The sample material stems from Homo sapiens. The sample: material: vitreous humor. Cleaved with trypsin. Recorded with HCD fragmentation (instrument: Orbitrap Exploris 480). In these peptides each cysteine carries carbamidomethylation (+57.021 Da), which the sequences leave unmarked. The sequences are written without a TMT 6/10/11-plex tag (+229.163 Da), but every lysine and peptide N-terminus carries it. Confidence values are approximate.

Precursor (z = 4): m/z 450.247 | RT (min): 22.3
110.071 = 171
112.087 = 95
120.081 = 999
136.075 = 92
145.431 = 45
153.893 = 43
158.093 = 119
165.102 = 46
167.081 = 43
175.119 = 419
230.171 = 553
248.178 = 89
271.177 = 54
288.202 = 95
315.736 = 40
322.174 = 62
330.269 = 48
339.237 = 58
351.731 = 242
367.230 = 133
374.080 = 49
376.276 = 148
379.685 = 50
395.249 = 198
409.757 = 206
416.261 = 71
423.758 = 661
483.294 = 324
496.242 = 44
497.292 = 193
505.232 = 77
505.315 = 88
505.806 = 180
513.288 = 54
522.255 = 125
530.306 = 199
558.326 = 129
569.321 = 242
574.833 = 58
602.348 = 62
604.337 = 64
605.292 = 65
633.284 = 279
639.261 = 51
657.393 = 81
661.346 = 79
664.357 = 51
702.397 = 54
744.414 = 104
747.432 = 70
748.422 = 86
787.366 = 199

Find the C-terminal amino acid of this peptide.
R = arginine.

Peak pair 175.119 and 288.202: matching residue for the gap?
A difference of 113.083 is observed; it matches leucine or isoleucine (L/I), residue mass 113.084.

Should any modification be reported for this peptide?
Yes. What should be reported: oxidation on M7.

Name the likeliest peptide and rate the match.
KDSGFQM[Oxidation]NQLR (confidence 0.99)

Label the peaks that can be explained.
112.087	Imm-R-NH3
120.081	Imm-F
158.093	y1-NH3
175.119	y1
230.171	tag ion
271.177	y2-NH3
288.202	y2
351.731	b2²⁺
395.249	b3²⁺
416.261	y3
423.758	b4²⁺
497.292	b5²⁺
530.306	y4

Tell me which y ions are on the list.
y1, y2, y3 and y4.